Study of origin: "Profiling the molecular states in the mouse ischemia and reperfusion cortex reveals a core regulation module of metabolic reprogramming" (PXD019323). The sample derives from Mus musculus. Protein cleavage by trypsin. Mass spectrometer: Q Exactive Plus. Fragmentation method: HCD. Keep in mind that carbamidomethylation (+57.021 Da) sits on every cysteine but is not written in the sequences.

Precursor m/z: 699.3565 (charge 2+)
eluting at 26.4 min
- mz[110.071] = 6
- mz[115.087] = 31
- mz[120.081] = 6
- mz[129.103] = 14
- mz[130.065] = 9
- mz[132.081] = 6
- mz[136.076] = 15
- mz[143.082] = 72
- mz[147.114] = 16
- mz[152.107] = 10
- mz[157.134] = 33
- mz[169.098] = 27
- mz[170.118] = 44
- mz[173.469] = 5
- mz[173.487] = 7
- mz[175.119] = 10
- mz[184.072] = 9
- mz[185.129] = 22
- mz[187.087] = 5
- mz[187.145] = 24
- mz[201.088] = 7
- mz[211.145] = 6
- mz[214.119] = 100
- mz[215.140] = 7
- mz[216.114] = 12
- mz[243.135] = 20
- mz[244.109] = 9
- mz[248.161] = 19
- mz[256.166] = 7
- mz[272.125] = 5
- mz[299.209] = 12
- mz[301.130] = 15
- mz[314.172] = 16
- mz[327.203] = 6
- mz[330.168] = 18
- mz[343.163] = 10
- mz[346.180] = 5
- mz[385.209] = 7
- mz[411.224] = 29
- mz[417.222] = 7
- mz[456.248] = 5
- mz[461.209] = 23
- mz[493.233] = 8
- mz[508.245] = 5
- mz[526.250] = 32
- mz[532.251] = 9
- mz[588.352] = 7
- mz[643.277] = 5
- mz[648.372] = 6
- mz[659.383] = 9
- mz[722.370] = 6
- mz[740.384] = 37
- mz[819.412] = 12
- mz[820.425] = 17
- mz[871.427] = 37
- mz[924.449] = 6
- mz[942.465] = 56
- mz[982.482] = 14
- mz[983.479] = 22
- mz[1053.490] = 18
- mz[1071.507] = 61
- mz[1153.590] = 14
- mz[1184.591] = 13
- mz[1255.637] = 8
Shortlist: {"AAALEAMK[+86.0368]DYTK": "very likely, 90%"}
Modified residues: hydroxyisobutyrylation on K8; Theoretical neutral mass: 1396.6908 Da; Precursor mass error: +5.5 ppm; Matched intensity: 69%; Source protein: Stress-induced-phosphoprotein 1 (Stip1, Q60864); Position in protein: 435-446; Measured neutral mass: 1396.698 Da; Order not shown by the fragments: none
Matched peaks: 214.119 [b3], 143.082 [b2], 1071.507 [y8], 942.465 [y7], 740.384 [y5], 871.427 [y6], 157.134 [int(AL-28)], 526.250 [y4], 115.087 [a2], 411.224 [y3], 461.209 [int(MK[+86.0368]D)], 185.129 [int(AL)], 243.135 [int(LE)], 248.161 [y2], 1053.490 [y8-18], 330.168 [int(K[+86.0368]D)], 147.114 [y1], 314.172 [int(ALE)], 136.076 [imm(Y)], 129.103 [y1-18], 1184.591 [y9], 299.209 [a4], 1255.637 [y10], 493.233 [int(K[+86.0368]DY)], 215.140 [int(LE-28)], 256.166 [int(AAL)], 201.088 [int(EA)], 385.209 [int(AALE)], 924.449 [y7-18], 722.370 [y5-18], 327.203 [b4], 346.180 [int(MK[+86.0368])], 456.248 [b5], 508.245 [y4-18]